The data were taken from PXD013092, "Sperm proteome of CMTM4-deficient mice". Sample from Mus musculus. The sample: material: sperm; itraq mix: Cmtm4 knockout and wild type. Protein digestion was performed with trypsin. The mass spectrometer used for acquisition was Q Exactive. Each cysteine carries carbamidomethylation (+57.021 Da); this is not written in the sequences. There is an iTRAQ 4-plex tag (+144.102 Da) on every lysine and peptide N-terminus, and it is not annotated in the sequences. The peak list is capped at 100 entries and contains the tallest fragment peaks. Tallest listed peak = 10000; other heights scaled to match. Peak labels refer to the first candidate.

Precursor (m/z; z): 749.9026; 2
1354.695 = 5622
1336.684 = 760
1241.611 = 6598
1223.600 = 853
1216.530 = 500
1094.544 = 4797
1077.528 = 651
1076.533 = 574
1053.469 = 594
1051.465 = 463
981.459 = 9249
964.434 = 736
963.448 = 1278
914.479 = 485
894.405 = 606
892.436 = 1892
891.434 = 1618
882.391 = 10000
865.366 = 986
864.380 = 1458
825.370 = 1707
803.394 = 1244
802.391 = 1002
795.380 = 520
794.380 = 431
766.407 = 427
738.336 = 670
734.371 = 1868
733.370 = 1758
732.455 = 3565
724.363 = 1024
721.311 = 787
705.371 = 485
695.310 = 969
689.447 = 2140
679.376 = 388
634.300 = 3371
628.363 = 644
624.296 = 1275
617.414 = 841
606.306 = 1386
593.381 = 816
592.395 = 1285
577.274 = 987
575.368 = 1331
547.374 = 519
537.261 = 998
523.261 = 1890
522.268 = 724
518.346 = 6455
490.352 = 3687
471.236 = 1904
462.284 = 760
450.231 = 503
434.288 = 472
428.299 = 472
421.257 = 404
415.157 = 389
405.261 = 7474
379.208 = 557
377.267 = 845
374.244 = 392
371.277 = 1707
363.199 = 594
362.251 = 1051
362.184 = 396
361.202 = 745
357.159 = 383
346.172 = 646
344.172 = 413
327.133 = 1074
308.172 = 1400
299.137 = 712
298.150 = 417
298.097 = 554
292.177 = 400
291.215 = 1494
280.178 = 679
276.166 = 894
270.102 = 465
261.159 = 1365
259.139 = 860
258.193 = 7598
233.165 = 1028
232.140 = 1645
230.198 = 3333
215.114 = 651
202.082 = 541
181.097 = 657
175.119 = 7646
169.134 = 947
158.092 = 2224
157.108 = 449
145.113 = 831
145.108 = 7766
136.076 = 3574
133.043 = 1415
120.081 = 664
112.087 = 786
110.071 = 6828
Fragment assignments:
112.087	immonium R-NH3
120.081	immonium F
145.108	cleaved tag
157.108	y1-H2O+
158.092	y1-NH3+
175.119	y1+
202.082	int(SN)
230.198	a1+
233.165	int(FI-CO)
258.193	b1+
259.139	y2-NH3+
261.159	int(FI)
276.166	y2+
346.172	y3-NH3+
363.199	y3+
377.267	a2+
405.261	b2+
450.231	y4+
490.352	a3+
518.346	b3+
537.261	y5+
617.414	b4+
624.296	y6+
721.311	y7-NH3+
738.336	y7+
825.370	y8+
864.380	y9-H2O+
865.366	y9-NH3+
882.391	y9+
963.448	y10-H2O+
964.434	y10-NH3+
981.459	y10+
1076.533	y11-H2O+
1077.528	y11-H2O+ M+1
1094.544	y11+
1223.600	y12-H2O+
1241.611	y12+
Assignment: LFIVGSNSSSSTR (firm)
Modifications: only the fixed ones | Monoisotopic mass: 1497.7909 Da | Error: -0.2 ppm | Intensity explained: 57% | Bond coverage: 12 of 12 | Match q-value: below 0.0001 | Source protein: Glutamate--cysteine ligase regulatory subunit (Gclm, O09172) | Taxon: Mus musculus | Precursor neutral mass: 1497.791 Da | Order taken from the database: none